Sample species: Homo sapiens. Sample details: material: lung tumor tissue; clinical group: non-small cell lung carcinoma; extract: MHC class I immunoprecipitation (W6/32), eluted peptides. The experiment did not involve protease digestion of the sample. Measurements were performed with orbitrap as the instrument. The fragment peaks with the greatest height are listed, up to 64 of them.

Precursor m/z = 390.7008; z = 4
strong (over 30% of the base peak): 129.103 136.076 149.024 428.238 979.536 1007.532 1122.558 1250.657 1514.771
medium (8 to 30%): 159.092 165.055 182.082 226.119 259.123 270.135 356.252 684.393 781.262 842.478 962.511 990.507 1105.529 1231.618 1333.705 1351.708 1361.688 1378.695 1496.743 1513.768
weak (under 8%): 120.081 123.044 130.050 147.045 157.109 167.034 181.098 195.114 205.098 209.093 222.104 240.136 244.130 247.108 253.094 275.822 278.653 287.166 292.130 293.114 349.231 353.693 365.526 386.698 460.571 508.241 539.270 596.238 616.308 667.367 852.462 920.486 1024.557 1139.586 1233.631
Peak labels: 182.082 [y1], 157.109 [b2²⁺], 428.238 [b3], 278.653 [b4²⁺], 684.393 [b5], 1007.532 [b7], 1122.558 [b8], 1250.657 [b9], 292.130 [y2-H2O], 293.114 [y2-NH3], 539.270 [b4-NH3], 667.367 [b5-NH3], 852.462 [b6-H2O], 990.507 [b7-NH3], 1105.529 [b8-NH3], 1233.631 [b9-NH3], 1361.688 [b10-NH3], 979.536 [a7], 244.130 [DK internal], 253.094 [HD internal], 136.076 [imm(Y)], 159.092 [imm(W)]
Match: RRDQKWHDKQY (confident)
Chemical formula: C68H102N24O19 | Precursor mass error: -0.8 ppm | Matched intensity: 53% | From protein: Small ribosomal subunit protein uS12 (RPS23, P62266) | Residues: 17-27 | Protein's organism: Homo sapiens